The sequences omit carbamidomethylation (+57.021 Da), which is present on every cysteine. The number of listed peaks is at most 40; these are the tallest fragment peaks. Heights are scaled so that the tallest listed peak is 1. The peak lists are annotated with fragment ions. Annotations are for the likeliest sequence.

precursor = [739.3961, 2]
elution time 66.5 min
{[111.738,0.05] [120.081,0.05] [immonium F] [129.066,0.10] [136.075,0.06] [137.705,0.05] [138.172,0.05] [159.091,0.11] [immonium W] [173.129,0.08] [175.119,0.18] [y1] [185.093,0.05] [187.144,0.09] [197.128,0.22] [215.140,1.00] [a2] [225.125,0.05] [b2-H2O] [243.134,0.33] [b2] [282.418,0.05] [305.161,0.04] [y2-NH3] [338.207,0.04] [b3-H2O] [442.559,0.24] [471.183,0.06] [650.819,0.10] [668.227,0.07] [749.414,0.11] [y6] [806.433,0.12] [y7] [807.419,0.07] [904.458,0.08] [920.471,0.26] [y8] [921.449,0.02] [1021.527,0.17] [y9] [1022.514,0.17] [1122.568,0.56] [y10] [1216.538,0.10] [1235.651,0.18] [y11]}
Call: EILTTNGGLAWFR
Posterior probability: 99%
Molecular formula: C68H104N18O19; Calculated mass: 1476.7725 Da; Cleavages seen: 7 of 12; Observed mass: 1476.778 Da

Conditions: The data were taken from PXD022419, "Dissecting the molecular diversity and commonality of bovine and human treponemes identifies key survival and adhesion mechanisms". Digestion enzyme: trypsin. What were the spectra measured on? Q Exactive.